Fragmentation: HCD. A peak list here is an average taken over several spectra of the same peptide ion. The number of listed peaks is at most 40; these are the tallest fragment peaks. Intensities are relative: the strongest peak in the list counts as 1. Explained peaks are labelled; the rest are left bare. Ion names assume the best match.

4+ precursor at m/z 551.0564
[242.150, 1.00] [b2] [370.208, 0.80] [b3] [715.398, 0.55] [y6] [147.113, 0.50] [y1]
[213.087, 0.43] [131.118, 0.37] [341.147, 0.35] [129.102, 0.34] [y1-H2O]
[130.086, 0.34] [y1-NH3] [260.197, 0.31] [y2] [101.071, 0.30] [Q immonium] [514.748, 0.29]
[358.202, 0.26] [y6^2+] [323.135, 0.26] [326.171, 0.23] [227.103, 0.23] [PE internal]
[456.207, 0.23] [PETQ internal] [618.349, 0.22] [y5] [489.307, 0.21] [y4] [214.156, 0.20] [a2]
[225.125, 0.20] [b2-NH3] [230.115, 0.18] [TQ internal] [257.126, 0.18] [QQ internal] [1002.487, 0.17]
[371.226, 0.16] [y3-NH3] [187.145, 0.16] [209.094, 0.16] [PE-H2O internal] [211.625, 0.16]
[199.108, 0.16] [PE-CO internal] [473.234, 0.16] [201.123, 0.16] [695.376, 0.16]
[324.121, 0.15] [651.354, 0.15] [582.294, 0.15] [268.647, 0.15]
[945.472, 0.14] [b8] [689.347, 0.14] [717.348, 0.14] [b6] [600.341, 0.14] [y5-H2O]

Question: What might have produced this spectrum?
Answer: LQQPDIVETLITLPETQLK plus a sodium ion in place of a proton (+21.982 Da), site not determined, almost certain

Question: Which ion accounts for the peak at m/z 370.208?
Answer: It is b3 at m/z 370.208: the first 3 residues (LQQ), charge 1+.

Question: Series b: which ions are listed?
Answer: b2, b3, b6 and b8.

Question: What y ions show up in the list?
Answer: y1, y2, y4, y5 and y6.

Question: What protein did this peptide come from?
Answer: PTS system galactitol-specific EIIA component (gatA, P69828), residues 120 to 138.